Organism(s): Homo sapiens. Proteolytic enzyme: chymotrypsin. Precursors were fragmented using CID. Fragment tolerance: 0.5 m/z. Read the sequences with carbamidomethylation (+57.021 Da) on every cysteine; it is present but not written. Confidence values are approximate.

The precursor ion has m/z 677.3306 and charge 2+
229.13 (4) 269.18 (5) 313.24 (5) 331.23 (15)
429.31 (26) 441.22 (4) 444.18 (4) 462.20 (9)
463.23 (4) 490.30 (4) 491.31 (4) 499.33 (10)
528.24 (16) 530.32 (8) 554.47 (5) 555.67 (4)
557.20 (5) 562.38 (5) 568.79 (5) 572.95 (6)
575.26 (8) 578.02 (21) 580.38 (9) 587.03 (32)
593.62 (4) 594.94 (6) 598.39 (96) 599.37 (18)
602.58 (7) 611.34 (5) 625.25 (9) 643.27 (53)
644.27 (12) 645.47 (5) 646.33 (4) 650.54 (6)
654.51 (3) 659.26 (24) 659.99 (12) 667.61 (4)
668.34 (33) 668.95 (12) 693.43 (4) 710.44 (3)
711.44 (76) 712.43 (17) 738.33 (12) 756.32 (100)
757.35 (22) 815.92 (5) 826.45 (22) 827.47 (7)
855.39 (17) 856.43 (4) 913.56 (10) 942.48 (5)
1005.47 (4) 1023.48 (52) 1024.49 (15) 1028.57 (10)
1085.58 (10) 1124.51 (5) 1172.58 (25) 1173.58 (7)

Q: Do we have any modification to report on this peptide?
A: No reportable modification.

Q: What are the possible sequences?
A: KTTPAVLDSDGSY
ID confidence: 99%

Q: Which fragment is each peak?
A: 269.18 is y2, 313.24 is b3-H2O, 331.23 is b3, 441.22 is y4, 499.33 is b5, 528.24 is y5, 580.38 is b6-H2O, 587.03 is b12(2+), 598.39 is b6, 599.37 is b6 13C, 625.25 is y6-H2O, 643.27 is y6, 644.27 is y6 13C, 668.34 is p-H2O(2+), 693.43 is b7-H2O, 711.44 is b7, 712.43 is b7 13C, 738.33 is y7-H2O, 756.32 is y7, 757.35 is y7 13C, 826.45 is b8, 827.47 is b8 13C, 855.39 is y8, 856.43 is y8 13C, 913.56 is b9, 1005.47 is y10-H2O, 1023.48 is y10, 1024.49 is y10 13C, 1028.57 is b10, 1085.58 is b11, 1124.51 is y11, 1172.58 is b12, 1173.58 is b12 13C

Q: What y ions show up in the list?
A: y2, y4, y5, y6, y7, y8, y10 and y11.

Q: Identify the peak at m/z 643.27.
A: At m/z 643.27 the ion is y6, which denotes the last 6 residues (DSDGSY), charge 1+.

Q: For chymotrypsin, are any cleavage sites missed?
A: The peptide has 1, after L7.